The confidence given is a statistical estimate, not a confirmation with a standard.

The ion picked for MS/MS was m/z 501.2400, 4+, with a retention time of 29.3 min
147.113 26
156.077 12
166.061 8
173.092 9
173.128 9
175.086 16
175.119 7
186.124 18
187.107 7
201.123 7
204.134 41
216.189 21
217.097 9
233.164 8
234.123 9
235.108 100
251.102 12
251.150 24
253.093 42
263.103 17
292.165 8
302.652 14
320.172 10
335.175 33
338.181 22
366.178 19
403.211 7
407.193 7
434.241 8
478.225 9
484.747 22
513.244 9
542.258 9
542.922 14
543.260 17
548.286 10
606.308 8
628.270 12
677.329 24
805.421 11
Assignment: DFLHDYKDYKENVMGK
Posterior probability: 99%
PTMs: none
Elemental formula: C90H132N22O28S
Monoisotopic mass: 2000.9302 Da
Share of listed intensity explained: 73%
Bond coverage: 14 of 15
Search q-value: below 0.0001
From protein: Alpha tocopherol transfer protein (EmuJ_000757800, U6HVU4)
Location: 295-310
Species: Echinococcus multilocularis
Order not fixed by the main ion series: D1-F2
Labelled peaks:
a2	235.108
int HD	253.093
y2	204.134
y3	335.175
y1	147.113
y6	677.329
int LH	251.150
y8(2+)	484.747
int LHD	366.178
y2-H2O	186.124
y13(3+) iso1	543.260
b2	263.103
y13(3+)	542.922
b5	628.270
y7	805.421
y5	548.286
b4	513.244
y9(2+)	542.258
y4	434.241
y10(2+)	606.308
int YK	292.165
int DYK	407.193
y2-NH3	187.107
y7(2+)	403.211

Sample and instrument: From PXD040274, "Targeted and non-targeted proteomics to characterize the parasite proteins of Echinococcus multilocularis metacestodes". Species: Echinococcus multilocularis. The sample: material: metacestode vesicle tissue; method: nanoLC C18, Q Exactive, data-dependent label-free. Protease: trypsin. Fragmentation was done with HCD.